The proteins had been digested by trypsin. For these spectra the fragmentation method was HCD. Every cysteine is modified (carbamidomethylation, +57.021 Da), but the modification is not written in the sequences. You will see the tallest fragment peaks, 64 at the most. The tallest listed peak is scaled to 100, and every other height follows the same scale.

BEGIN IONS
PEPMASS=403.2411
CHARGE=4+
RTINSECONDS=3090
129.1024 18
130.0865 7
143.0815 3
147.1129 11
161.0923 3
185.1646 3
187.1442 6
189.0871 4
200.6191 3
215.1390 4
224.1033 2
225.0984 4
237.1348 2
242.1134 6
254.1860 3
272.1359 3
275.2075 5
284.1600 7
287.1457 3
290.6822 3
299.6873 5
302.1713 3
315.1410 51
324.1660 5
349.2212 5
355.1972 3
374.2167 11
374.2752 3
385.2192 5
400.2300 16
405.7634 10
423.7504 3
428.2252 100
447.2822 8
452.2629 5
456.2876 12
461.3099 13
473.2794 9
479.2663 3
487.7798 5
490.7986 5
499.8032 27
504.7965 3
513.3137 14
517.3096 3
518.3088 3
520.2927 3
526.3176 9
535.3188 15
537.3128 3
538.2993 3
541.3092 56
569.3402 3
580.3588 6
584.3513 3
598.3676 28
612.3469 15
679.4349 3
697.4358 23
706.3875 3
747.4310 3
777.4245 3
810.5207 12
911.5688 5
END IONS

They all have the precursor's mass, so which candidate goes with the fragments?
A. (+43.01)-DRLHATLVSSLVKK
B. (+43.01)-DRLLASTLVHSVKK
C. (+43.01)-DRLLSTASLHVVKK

It is B, (+43.01)-DRLLASTLVHSVKK. Matched b and y ions: 7 for A, 18 for B and 9 for C.

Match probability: 99%
Peak identities: 147.11 (y1), 275.21 (y2), 374.28 (y3), 461.31 (y4), 598.37 (y5), 299.69 (y5^2), 697.44 (y6), 349.22 (y6^2), 810.52 (y7), 405.76 (y7^2), 911.57 (y8), 456.29 (y8^2), 499.80 (y9^2), 535.32 (y10^2), 315.14 (b2), 428.23 (b3), 541.31 (b4), 612.35 (b5), 129.10 (y1-18), 130.09 (y1-17), 580.36 (y5-18), 290.68 (y5-18^2), 447.28 (y8-18^2), 490.80 (y9-18^2), 526.32 (y10-18^2), 287.15 (a2), 400.23 (a3), 513.31 (a4), 584.35 (a5), 161.09 (internal ST-28), 187.14 (internal TL-28), 189.09 (internal ST), 215.14 (internal TL), 225.10 (internal HS), 237.13 (internal VH), 284.16 (internal STL-18), 302.17 (internal STL), 324.17 (internal VHS), 452.26 (internal HSVK)